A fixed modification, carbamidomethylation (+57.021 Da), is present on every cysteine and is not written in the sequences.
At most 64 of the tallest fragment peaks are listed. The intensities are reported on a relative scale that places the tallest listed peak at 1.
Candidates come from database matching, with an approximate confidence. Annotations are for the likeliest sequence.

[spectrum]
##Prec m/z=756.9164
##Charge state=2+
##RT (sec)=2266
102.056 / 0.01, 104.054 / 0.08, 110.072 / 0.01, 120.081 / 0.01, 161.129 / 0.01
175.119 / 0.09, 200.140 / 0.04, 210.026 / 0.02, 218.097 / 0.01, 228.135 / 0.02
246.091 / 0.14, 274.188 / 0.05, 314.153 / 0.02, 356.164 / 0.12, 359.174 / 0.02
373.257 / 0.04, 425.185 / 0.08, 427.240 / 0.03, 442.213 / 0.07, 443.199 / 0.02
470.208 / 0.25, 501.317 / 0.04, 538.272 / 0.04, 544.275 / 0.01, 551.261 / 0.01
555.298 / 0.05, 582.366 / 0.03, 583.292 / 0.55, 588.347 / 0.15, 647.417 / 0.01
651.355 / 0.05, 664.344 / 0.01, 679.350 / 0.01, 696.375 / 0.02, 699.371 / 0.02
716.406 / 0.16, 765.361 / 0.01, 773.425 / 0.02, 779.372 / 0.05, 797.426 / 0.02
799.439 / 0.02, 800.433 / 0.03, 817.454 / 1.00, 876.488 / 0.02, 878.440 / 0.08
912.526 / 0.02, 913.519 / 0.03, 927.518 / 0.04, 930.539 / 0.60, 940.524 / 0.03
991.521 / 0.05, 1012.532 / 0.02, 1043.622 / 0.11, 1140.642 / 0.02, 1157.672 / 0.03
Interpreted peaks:
mz,ion
175.119,y1
274.188,y2
373.257,y3
501.317,y4
588.347,y5
716.406,y6
817.454,y7
930.539,y8
1043.622,y9
1157.672,y10
356.164,b3
470.208,b4
583.292,b5
696.375,b6
797.426,b7
799.439,y7-H2O
800.433,y7-NH3
912.526,y8-H2O
913.519,y8-NH3
1140.642,y10-NH3
679.350,b6-NH3
442.213,a4
555.298,a5
200.140,int(NL-CO)
218.097,int(MN-CO)
228.135,int(NL)
246.091,int(MN)
359.174,int(LMN)
104.054,immonium M
Best hit: [-17.0265]-QLMNLITQSQVVR
Match probability: 99%
Modifications: cyclisation to pyroglutamate on the N-terminus

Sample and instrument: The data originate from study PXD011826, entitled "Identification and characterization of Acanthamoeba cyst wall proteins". The origin of the sample is Acanthamoeba castellanii str. Neff. Sample conditions: strain: Neff; material: purified mature cyst walls. The proteins had been digested by trypsin.